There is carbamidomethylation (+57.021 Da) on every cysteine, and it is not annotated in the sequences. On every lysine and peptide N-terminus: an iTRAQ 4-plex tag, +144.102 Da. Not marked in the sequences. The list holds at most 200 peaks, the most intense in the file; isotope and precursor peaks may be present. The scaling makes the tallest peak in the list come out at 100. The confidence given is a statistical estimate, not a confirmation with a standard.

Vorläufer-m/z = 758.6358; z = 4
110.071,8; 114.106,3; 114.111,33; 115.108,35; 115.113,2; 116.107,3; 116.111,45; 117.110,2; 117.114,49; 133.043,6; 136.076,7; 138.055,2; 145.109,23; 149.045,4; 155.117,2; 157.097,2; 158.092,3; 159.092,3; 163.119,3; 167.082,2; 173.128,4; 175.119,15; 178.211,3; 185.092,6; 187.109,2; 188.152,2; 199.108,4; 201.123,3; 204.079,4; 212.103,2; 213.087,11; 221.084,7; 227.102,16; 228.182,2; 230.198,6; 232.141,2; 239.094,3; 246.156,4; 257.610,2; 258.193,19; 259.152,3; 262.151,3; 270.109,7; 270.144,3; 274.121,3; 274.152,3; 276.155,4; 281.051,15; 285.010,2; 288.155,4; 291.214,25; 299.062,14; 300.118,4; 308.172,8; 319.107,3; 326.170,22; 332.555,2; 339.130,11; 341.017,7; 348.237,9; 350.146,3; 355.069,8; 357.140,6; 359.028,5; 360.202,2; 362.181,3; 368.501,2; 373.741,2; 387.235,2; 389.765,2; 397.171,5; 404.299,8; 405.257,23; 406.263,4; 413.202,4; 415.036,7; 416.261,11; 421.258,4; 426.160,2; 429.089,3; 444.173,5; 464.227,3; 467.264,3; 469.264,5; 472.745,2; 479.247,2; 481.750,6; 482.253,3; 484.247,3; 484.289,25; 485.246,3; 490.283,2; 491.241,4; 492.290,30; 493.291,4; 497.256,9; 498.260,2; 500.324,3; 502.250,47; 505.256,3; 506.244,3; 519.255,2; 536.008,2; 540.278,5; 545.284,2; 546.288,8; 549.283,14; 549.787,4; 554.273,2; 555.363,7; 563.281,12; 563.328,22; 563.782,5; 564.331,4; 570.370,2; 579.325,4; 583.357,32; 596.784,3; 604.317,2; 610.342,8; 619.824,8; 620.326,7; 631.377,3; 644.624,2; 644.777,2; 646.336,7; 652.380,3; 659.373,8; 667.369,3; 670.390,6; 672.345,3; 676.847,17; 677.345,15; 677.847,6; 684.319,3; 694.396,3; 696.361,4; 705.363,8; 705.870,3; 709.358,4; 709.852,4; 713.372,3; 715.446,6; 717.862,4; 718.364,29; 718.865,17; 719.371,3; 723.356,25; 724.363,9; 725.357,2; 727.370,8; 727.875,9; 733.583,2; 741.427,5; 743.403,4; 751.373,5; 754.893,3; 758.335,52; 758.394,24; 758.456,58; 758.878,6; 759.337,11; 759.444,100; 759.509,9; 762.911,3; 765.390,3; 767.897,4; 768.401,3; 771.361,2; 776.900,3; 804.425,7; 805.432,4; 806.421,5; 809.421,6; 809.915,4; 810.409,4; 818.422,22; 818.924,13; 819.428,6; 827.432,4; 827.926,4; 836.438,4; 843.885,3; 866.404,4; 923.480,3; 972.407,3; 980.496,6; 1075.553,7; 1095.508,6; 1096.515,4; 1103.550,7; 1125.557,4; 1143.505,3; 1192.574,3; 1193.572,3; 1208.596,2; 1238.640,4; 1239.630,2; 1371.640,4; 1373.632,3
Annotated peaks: y1 at 291.214, y2 at 348.237, y3 at 405.257, y4 at 492.290, y5 at 563.328, y6 at 723.356, y6²⁺ at 362.181, y7 at 836.438, y8 at 923.480, y9 at 980.496, y10 at 1095.508, y11 at 1192.574, y11²⁺ at 596.784, b1 at 246.156, b2 at 360.202, b3 at 497.256, b4 at 610.342, b5 at 667.369, b6 at 804.425, b8²⁺ at 481.750, b9 at 1125.557, b9²⁺ at 563.281, b10 at 1238.640, b10²⁺ at 619.824, b11²⁺ at 676.847, b12²⁺ at 727.370, b13²⁺ at 776.900, b14²⁺ at 827.432, b17³⁺ at 646.336, y7-H2O at 818.422, b3-H2O at 479.247, b8-H2O²⁺ at 472.745, b9-H2O²⁺ at 554.273, b12-H2O²⁺ at 718.364, b13-H2O²⁺ at 767.897, a3 at 469.264, int. PDG at 270.109, int. TVS-H2O at 270.144, int. TVS at 288.155, int. SPD at 300.118, int. HIG at 308.172, int. CAS at 319.107, int. SPDG at 357.140, imm H at 110.071, imm C(cam) at 133.043, imm Y at 136.076, tag ion at 145.109, reporter ion at 114.106, reporter ion at 114.111, reporter ion at 115.108, reporter ion at 115.113, reporter ion at 116.107, reporter ion at 116.111, reporter ion at 117.110, reporter ion at 117.114, y3 M+1 at 406.263, b8²⁺ M+1 at 482.253, y4 M+1 at 493.291, b3 M+1 at 498.260, b9²⁺ M+1 at 563.782, y5 M+1 at 564.331, b10²⁺ M+1 at 620.326, b11²⁺ M+1 at 677.345, b11²⁺ M+2 at 677.847, b12-H2O²⁺ M+1 at 718.865, b12-H2O²⁺ M+2 at 719.371, y6 M+1 at 724.363, b12²⁺ M+1 at 727.875, b13-H2O²⁺ M+1 at 768.401, b6 M+1 at 805.432, y7-H2O M+1 at 819.428, y10 M+1 at 1096.515, y11 M+1 at 1193.572
First choice: TNHIGHTGYLNTVTVSPDGSLCASGGK (99%)
PTMs: only the fixed ones
Molecular formula: C123[13C]6H207N37[15N]2O43S
Calculated mass: 3030.5073 Da
Share of listed intensity explained: 43%
Residues the ladder does not order: T7-G8, V15-S16

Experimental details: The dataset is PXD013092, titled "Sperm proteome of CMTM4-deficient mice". The sample material stems from Mus musculus. Sample conditions: material: sperm; itraq mix: Cmtm4 knockout and wild type. The proteins were cleaved with trypsin. Run on Q Exactive.